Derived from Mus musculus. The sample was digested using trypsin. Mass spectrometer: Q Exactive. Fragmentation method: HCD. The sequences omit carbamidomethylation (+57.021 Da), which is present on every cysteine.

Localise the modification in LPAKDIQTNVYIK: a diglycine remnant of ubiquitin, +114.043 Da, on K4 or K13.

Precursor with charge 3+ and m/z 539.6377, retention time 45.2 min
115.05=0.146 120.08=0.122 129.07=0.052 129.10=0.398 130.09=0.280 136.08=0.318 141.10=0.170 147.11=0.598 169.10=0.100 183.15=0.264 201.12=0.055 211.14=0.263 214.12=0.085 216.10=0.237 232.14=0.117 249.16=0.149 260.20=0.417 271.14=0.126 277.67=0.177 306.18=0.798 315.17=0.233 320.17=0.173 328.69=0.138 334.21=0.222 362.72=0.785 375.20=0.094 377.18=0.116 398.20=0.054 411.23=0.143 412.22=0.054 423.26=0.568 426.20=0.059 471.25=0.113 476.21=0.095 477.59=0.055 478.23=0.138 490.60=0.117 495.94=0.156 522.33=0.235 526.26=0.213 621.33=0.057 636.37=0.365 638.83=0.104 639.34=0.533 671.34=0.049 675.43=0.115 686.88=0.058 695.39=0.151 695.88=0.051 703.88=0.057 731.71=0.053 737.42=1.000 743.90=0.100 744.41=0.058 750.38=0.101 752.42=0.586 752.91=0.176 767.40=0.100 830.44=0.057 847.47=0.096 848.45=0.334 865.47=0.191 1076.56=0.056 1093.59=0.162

A modification at K4 accounts for y1 at 147.11, y3 at 423.26 and y6 at 737.42, whereas one at K13 does not. The location is K4: LPAK(gg)DIQTNVYIK.

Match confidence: very strong, 99%
What each peak is: y1-18 = 129.10, y1-17 = 130.09, imm Y = 136.08, internal PA-28 = 141.10, y1 = 147.11, internal PA = 169.10, a2 = 183.15, b2 = 211.14, internal NV = 214.12, internal TN = 216.10, y2 = 260.20, internal TNV = 315.17, b5^2+ = 320.17, internal NVY = 377.18, internal PAK(gg) = 411.23, y3 = 423.26, internal K(gg)DI = 471.25, internal TNVY = 478.23, y4 = 522.33, internal PAK(gg)D = 526.26, b5-18 = 621.33, y5 = 636.37, b5 = 639.34, y11^2+ = 703.88, y6 = 737.42, y12-17^2+ = 743.90, internal PAK(gg)DIQ = 767.40, y7-18 = 847.47, y7-17 = 848.45, y7 = 865.47, y9-17 = 1076.56, y9 = 1093.59